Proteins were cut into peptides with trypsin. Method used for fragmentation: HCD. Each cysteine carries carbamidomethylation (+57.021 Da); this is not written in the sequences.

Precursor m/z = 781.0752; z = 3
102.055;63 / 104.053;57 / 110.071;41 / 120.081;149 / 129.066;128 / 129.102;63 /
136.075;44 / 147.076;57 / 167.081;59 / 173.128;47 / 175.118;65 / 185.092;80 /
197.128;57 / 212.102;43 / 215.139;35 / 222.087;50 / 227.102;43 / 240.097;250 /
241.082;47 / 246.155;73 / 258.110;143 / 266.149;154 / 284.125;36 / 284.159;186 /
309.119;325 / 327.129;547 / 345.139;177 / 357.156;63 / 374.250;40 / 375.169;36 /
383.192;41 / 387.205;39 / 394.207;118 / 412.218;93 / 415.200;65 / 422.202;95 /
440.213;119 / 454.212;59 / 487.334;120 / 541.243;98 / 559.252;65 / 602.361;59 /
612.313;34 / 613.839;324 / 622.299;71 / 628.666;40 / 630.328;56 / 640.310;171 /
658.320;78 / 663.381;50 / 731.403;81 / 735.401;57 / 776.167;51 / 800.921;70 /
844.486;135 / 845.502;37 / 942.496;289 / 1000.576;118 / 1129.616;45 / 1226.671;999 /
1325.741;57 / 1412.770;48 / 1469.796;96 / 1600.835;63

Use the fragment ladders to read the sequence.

The neutral mass of the precursor (m/z 781.0752, 3+) is 2340.204 Da.

y ladder, read from the C-terminal end, beginning with water plus a proton (19.018):
y1 175.118: +156.100 = R
y2 246.155: +71.037 = A
y3 374.250: +128.095 = K
y4 487.334: +113.084 = L/I
y5 602.361: +115.027 = D
y6 731.403: +129.042 = E
y7 844.486: +113.083 = L/I
y? 1000.576: +156.090 = maybe R, or G + V; order not shown
y? 1129.616: +129.040 = E
y? 1226.671: +97.055 = P
y? 1325.741: +99.070 = V
y? 1412.770: +87.029 = S
y? 1469.796: +57.026 = G
y? 1600.835: +131.039 = M
Delta (MH+ - last y): 740.38 = a gap, left open

From a start of one proton (1.007), the b ions read from the N-terminal end:
b2 258.110: +257.103 = maybe A + W, or C(+57.02) + P, or E + Q; order not shown
b3 345.139: +87.029 = S

Joining the ladders at b 345.139 and y 1600.835: 396.24 = a gap, left open

So far the sequence reads [gap 257.103]S[gap 396.24]MGSVPE[gap 156.090]LEDLKAR, with masses in place of the unread parts. L is written for L/I.

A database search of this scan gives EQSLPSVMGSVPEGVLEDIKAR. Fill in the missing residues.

The gap of 257.103 is EQ, calculated 257.101.
The gap of 396.24 is LPSV, calculated 396.237.
The gap of 156.090 is GV, calculated 156.090.
The peptide's calculated mass is 2340.200 Da.

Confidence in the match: very strong, 99%
Labelled peaks: 102.055: a1; 104.053: immonium M; 167.081: internal PS-H2O; 175.118: y1; 185.092: internal PS; 197.128: internal VP; 227.102: internal PE; 240.097: b2-H2O; 241.082: b2-NH3; 246.155: y2; 258.110: b2; 266.149: internal PSV-H2O; 284.125: internal PEG; 284.159: internal PSV; 327.129: b3-H2O; 345.139: b3; 374.250: y3; 375.169: internal SVMG; 383.192: internal VPEG; 415.200: internal PSVM; 440.213: b4-H2O; 487.334: y4; 559.252: internal PSVMGS; 602.361: y5; 613.839: y11²⁺; 731.403: y6; 735.401: y14²⁺; 800.921: y15²⁺; 844.486: y7; 942.496: y18²⁺; 1000.576: y9; 1129.616: y10; 1226.671: y11; 1325.741: y12; 1412.770: y13; 1469.796: y14; 1600.835: y15